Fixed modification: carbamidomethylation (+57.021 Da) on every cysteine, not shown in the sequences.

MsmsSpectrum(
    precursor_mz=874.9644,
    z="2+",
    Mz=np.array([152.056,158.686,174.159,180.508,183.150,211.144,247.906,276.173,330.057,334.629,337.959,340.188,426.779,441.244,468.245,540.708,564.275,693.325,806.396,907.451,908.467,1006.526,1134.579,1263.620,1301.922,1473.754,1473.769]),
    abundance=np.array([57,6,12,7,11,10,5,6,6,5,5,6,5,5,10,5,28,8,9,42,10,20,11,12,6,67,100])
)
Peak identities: y4 (564.275) | y5 +E (693.325) | y6 +L (806.396) | y7 +T (907.451) | y8 +V (1006.526) | y9 +Q (1134.579) | y10 +E (1263.620) | y12 +PL (1473.754) | b2 +FK (276.173) | internal PL-CO (183.150) | internal PL (211.144) | internal PLE (340.188) | internal PLEQ (468.245)
Suggested sequence: FKPLEQVTLEPYER - almost certain, 99%
Elemental formula: C81H125N19O24 | Backbone bonds with an ion: 8 of 13 | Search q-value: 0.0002 | Protein's organism: Caenorhabditis elegans | Measured neutral mass: 1747.914 Da

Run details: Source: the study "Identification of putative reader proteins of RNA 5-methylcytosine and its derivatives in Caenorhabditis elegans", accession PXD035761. Source organism: Caenorhabditis elegans. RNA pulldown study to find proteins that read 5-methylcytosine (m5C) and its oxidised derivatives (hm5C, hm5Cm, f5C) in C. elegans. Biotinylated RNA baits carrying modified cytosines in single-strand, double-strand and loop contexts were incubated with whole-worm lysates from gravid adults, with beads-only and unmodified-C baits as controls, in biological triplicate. The sample: material: whole worm lysate, RNA bait pulldown; time: gravid adult; medium: NGM plates with E. coli HB101. Protease for the digest: trypsin. Tandem mass spectra were obtained on Q Exactive. Where isotope peaks gave a fragment's charge, it was converted to its singly charged m/z.